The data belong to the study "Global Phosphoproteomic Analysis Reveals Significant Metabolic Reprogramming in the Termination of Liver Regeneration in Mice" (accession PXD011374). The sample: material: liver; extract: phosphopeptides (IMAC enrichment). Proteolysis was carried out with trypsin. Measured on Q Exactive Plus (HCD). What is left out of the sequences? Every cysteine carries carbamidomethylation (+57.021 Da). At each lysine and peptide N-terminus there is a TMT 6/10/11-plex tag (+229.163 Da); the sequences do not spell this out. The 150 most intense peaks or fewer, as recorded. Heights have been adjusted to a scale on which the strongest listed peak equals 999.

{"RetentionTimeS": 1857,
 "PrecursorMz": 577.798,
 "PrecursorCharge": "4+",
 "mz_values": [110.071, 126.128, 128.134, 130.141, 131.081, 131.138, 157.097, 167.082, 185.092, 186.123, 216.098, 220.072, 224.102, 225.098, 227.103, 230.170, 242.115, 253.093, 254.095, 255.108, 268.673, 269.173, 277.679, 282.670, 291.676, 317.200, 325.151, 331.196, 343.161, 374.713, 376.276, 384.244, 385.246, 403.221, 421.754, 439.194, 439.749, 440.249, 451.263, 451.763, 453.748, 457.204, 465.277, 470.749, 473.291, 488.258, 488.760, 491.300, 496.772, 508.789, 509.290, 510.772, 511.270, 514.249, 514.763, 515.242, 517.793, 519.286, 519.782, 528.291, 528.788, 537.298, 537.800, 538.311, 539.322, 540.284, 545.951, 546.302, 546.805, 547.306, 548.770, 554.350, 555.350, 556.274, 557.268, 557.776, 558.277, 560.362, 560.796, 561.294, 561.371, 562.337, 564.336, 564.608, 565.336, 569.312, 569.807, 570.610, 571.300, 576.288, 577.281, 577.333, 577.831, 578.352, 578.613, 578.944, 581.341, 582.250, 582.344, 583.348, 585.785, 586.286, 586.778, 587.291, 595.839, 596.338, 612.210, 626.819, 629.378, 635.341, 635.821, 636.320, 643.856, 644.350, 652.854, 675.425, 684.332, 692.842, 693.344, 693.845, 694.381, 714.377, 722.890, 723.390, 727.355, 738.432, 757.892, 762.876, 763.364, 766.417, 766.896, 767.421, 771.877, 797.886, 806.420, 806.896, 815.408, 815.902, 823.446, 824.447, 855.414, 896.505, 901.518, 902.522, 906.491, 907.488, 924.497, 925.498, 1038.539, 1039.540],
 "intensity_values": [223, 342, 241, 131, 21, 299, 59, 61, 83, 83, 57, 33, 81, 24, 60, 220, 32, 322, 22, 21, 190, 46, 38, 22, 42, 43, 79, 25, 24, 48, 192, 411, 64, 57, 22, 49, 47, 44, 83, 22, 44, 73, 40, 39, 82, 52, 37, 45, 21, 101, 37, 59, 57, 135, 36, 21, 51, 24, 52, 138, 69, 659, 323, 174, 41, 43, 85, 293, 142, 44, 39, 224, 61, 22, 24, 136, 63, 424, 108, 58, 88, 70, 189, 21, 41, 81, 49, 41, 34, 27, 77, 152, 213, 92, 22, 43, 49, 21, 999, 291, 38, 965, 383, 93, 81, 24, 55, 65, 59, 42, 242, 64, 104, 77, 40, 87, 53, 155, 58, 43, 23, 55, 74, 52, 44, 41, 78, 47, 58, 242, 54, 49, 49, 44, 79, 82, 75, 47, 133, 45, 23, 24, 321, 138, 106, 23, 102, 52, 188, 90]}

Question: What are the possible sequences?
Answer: PGPTPSGTNVGSSGRS(ph)PSK
P(correct): 0.95

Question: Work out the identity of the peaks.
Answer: 376.276: y1 | 560.362: y3 | 727.355: y4 | 470.749: y6^2 | 557.776: y8^2 | 586.286: y9^2 | 635.821: y10^2 | 692.842: y11^2 | 771.877: y13^2 | 384.244: b2 | 582.344: b4 | 823.446: b7 | 924.497: b8 | 1038.539: b9 | 629.378: y4-H3PO4 | 421.754: y6-H3PO4^2 | 465.277: y7-H3PO4^2 | 508.789: y8-H3PO4^2 | 548.770: y8-H2O^2 | 537.298: y9-H3PO4^2 | 626.819: y10-H2O^2 | 643.856: y11-H3PO4^2 | 684.332: y11-NH3^2 | 694.381: y12-H3PO4^2 | 722.890: y13-H3PO4^2 | 762.876: y13-H2O^2 | 763.364: y13-NH3^2 | 855.414: y15-NH3^2 | 564.336: b4-H2O | 906.491: b8-H2O | 554.350: a4 | 896.505: a8 | 157.097: internal-VG | 167.082: internal-PS-H2O | 185.092: internal-PS | 216.098: internal-TN | 224.102: internal-PSG-H2O | 242.115: internal-PSG | 343.161: internal-TPSG | 457.204: internal-PSGTN | 556.274: internal-PSGTNV | 230.170: tag ion | 126.128: reporter | 128.134: reporter | 130.141: reporter | 131.138: reporter | 385.246: b2+i | 509.290: y8-H3PO4^2+i | 537.800: y9-H3PO4^2+i | 555.350: a4+i | 558.277: y8^2+i | 565.336: b4-H2O+i | 583.348: b4+i | 636.320: y10^2+i | 693.344: y11^2+i | 693.845: y11^2+2i | 723.390: y13-H3PO4^2+i | 824.447: b7+i | 907.488: b8-H2O+i | 925.498: b8+i | 1039.540: b9+i

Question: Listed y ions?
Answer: y1, y3, y4, y6, y8, y9, y10, y11 and y13.

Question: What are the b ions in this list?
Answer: b2, b4, b7, b8 and b9.